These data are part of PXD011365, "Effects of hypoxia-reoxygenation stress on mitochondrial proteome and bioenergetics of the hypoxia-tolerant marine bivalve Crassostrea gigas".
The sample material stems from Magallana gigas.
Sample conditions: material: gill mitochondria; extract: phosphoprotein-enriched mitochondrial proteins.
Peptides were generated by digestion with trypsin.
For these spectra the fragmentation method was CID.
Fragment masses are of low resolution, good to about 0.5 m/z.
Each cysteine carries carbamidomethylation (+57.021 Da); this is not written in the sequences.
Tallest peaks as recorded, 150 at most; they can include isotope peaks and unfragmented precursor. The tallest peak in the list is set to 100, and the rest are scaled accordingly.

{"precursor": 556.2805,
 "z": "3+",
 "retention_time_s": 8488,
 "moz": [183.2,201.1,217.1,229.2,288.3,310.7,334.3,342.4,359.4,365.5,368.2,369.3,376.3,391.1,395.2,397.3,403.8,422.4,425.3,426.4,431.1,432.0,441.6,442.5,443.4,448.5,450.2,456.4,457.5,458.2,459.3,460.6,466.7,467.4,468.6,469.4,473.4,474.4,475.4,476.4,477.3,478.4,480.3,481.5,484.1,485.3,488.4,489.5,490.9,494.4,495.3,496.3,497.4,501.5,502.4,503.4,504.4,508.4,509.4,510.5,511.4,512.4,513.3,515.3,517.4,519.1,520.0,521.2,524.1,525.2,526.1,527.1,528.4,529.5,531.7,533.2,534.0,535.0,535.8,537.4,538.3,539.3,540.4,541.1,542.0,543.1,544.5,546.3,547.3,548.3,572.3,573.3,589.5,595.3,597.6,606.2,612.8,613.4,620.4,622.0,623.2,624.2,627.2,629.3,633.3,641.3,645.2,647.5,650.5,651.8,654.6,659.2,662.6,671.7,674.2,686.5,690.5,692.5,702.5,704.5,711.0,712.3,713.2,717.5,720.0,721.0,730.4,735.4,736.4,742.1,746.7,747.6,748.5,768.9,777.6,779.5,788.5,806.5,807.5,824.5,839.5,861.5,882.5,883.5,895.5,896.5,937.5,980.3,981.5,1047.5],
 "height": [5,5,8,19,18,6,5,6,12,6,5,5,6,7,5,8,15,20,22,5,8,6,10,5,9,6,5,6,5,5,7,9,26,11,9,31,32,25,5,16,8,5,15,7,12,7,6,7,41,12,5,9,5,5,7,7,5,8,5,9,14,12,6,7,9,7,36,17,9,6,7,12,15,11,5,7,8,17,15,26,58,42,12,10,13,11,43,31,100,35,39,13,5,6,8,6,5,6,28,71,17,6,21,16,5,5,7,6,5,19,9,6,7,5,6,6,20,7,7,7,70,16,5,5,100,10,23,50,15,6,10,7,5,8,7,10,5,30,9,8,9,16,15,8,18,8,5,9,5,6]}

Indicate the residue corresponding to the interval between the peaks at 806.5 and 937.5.
The match is methionine (M): gap 131.0, residue mass 131.0.

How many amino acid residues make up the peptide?
Length: 15 residues.

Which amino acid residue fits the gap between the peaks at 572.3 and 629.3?
The residue mass of glycine (G) is 57.0, which matches the gap of 57.0.

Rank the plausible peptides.
IDPVFGTMADFNALR
Confidence: almost certain, 99%

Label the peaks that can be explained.
ion	m/z
a2	201.1
b2	229.2
y2	288.3
y7^2+	403.8
b8-H2O^2+	422.4
b4	425.3
b4 iso1	426.4
b9^2+	466.7
y8^2+	469.4
y4	473.4
y9^2+	520.0
b5	572.3
b5 iso1	573.3
y5	620.4
y11^2+	622.0
b6	629.3
b13^2+	690.5
y13^2+	720.0
b7	730.4
y6	735.4
y6 iso1	736.4
y7	806.5
y7 iso1	807.5
b8	861.5
y8	937.5
b10	1047.5

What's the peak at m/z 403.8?
The ion y7^2+ accounts for m/z 403.8: the last 7 residues (ADFNALR), charge 2+.